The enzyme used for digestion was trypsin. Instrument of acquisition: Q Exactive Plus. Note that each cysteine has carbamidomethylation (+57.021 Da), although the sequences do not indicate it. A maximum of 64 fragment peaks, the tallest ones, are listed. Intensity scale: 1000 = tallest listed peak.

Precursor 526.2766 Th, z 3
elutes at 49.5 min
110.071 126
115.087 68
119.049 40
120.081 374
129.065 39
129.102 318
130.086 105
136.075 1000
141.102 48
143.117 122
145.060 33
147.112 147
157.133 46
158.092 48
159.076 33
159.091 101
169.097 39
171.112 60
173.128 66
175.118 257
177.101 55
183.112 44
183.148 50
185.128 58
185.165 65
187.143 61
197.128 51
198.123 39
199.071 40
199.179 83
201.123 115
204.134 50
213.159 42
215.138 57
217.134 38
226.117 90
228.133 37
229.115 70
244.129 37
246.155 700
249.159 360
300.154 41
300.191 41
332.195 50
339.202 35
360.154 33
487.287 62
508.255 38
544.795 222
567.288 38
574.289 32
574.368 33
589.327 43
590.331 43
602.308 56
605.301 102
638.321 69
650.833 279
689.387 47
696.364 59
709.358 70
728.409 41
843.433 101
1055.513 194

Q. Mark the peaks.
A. y(1) +R = 175.118 | y(2) +A = 246.155 | y(4) +FD = 508.255 | y(5) +P = 605.301 | y(9)^2+ = 544.795 | y(10)^2+ +D = 602.308 | y(11)^2+ +P = 650.833 | y(1)-17 = 158.092 | a(2) = 249.159 | internal VL-28 = 185.165 | internal VL = 213.159 | internal PFD = 360.154 | internal PDDRVL = 696.364 | F immonium = 120.081 | Y immonium = 136.075

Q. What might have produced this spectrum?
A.
1) YLPDDRVLPFDAR (99%)

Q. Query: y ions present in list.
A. y1, y2, y4, y5, y9, y10 and y11.